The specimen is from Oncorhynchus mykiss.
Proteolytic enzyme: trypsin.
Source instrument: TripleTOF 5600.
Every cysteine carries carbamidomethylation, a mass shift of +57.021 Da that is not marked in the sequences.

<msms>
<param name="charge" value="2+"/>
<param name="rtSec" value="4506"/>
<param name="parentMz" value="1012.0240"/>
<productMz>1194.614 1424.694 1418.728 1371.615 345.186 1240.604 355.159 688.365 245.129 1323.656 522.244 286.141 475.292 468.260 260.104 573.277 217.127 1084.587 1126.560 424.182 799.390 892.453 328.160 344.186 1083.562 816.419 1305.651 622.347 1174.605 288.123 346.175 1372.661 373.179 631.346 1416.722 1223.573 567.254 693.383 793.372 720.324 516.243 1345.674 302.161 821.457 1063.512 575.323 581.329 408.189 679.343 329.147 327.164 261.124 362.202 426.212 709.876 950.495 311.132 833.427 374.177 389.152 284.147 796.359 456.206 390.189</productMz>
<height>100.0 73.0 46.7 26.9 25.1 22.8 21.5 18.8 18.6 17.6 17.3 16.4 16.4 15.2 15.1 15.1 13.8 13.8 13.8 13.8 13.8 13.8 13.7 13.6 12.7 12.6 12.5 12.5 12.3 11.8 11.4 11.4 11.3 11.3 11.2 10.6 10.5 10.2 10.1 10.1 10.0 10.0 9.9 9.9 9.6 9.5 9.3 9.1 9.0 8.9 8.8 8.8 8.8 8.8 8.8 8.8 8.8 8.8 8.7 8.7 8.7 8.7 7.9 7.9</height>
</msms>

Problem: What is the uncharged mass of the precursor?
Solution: (m/z − 1.00728) × 2 = 2022.033 Da.

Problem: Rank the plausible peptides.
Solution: GDLLSITEPFEQAFIQSK (99%)

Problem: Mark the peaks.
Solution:
1194.614,y10
1424.694,y12
1323.656,y11
286.141,b3
475.292,y4
1305.651,y11-18
622.347,y5
693.383,y6
821.457,y7
581.329,b6-18
329.147,EQA internal
362.202,y3
950.495,y8

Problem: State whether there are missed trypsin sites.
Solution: No missed cleavages.

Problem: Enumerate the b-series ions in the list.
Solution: b3.